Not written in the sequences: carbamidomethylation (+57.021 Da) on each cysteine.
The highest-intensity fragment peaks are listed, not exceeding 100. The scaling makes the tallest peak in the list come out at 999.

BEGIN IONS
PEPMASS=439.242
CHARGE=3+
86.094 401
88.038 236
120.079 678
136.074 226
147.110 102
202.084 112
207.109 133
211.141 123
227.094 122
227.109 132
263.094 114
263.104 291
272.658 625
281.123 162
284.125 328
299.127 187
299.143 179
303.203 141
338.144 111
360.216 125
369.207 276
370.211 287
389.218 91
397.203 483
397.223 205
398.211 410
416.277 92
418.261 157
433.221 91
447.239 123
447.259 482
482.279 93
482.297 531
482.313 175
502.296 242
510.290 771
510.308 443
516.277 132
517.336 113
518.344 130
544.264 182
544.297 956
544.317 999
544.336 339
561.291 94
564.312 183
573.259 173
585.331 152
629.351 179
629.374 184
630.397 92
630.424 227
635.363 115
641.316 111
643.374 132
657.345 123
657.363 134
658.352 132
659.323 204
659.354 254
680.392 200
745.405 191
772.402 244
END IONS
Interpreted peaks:
86.09  Imm-L/I
272.66  y5²⁺
447.26  y4
544.32  y5
641.32  b6-H2O
659.32  b6
772.40  b7
First choice: SSLEELIPSVKN [90%]
Calculated mass: 1314.7031 Da; Intensity explained: 20%; Bond coverage: 3 of 11; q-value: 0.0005; Organism: Homo sapiens; Observed mass: 1314.704 Da; Residues the ladder does not order: S1-L6, S9-N12

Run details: Organism: Homo sapiens. Experimental condition: material: induced pluripotent stem cells; strain: 32R1-P32. Digestion was done with trypsin. The instrument was TripleTOF 5600.